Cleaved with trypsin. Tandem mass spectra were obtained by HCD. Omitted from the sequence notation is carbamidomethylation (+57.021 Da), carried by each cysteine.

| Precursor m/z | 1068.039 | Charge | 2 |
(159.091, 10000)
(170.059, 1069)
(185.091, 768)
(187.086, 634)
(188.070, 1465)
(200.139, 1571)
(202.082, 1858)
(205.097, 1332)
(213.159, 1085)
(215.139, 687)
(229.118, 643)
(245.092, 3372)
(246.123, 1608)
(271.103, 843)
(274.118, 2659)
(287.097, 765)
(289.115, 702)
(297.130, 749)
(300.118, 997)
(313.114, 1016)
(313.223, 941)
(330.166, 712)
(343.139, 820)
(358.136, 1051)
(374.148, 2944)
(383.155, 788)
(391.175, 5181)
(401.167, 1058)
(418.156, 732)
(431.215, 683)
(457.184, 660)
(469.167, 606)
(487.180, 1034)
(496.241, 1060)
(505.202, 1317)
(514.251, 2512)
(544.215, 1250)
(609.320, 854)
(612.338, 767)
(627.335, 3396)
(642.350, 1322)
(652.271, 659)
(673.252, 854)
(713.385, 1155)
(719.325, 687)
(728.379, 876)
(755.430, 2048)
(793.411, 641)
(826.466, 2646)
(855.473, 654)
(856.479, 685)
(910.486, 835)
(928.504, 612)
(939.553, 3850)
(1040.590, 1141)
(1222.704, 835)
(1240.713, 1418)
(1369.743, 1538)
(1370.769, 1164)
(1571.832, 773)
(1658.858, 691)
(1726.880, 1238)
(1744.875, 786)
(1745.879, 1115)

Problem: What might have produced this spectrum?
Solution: IAKPSDTLITTVESNSSWW
Chance of being right: 99%

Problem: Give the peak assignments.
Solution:
y1: 205.10
y2: 391.18
b3: 313.22
b6: 612.34
b7: 713.39
b8: 826.47
b9: 939.55
b10: 1040.59
b12: 1240.71
b13: 1369.74
b17: 1744.88
y1-H2O: 187.09
b12-H2O: 1222.70
b17-H2O: 1726.88
SNS-H2O internal: 271.10
SNS internal: 289.12
PSD internal: 300.12
DTL internal: 330.17
PSDT internal: 401.17
ESNS internal: 418.16
TTVE internal: 431.22
PSDTL internal: 514.25
PSDTLI internal: 627.34
W immonium: 159.09
b17 isotope: 1745.88